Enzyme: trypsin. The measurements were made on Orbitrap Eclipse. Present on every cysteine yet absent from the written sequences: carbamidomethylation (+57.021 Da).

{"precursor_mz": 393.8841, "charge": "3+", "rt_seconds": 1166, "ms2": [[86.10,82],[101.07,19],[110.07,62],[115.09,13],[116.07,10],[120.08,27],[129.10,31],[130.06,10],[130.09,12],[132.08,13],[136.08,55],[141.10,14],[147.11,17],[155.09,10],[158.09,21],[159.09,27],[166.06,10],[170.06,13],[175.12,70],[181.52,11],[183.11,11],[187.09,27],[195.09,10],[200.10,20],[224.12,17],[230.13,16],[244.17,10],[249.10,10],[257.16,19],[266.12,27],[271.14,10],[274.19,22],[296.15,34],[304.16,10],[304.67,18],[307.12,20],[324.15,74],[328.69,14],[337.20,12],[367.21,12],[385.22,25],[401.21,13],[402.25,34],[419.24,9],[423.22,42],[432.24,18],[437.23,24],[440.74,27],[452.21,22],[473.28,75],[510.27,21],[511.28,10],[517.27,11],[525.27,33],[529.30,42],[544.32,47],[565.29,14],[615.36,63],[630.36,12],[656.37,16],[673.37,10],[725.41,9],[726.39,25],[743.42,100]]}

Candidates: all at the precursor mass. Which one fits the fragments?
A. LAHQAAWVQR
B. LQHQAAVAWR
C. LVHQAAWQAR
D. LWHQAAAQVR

The answer is LWHQAAAQVR, option D. Matched b and y fragment ions: 2 for A, 2 for B, 1 for C and 10 for D.

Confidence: 99%
Matched peaks: 175.12 = y1, 274.19 = y2, 402.25 = y3, 473.28 = y4, 544.32 = y5, 615.36 = y6, 743.42 = y7, 440.74 = y8^2, 437.23 = b3, 565.29 = b4, 158.09 = y1-17, 257.16 = y2-17, 385.22 = y3-17, 726.39 = y7-17, 525.27 = y9-17^2, 200.10 = internal-QA, 266.12 = internal-HQ, 271.14 = internal-QAA, 324.15 = internal-WH, 452.21 = internal-WHQ, 86.10 = imm. L/I, 101.07 = imm. Q, 110.07 = imm. H, 159.09 = imm. W